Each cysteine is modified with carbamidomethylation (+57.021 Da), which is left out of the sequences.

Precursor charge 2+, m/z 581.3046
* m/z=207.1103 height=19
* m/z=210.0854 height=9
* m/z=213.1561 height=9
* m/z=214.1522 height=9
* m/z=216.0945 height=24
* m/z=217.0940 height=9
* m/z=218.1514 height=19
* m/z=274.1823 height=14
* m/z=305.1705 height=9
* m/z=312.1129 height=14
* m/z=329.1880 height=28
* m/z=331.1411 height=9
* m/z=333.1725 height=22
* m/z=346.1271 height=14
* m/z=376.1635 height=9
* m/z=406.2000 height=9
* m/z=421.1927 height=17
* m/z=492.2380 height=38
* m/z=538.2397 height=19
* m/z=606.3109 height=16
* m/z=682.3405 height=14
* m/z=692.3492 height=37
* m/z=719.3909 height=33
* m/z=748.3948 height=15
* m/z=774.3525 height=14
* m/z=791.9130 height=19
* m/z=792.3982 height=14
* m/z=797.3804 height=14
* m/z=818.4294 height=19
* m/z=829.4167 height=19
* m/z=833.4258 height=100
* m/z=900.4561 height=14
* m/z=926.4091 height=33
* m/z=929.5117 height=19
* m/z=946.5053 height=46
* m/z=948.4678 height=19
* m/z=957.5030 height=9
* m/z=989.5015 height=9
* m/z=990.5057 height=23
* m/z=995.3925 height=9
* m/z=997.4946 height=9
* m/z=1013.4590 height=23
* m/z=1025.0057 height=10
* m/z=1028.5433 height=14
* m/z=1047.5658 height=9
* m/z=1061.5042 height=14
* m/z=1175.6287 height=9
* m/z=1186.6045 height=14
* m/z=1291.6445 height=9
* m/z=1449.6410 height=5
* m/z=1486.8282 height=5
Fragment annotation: 719.39 [y7]; 946.51 [y9 +IN]; 1047.57 [y10 +T]; 216.09 [b2 +NT]; 329.19 [b3 +I]; 833.43 [b8]
Proposed sequence: NTINGGLYPGR 0.99
Modifications: none; Elemental formula: C50H80N16O16; Calculated monoisotopic mass: 1160.5938 Da; Precursor mass error: +0.7 ppm; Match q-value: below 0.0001; Residues the ladder does not order: G5-Y8, P9-R11

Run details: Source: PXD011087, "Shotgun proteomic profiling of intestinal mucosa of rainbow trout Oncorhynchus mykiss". Material from Oncorhynchus mykiss was analysed. Conditions of this sample: material: posterior intestinal mucosa; treatment: Yersinia ruckeri biotype 2 (A7959-11) bath exposure; time: 3 days post exposure; extract: FASP tryptic digest. Cleaved with trypsin. Analysis was carried out on TripleTOF 5600.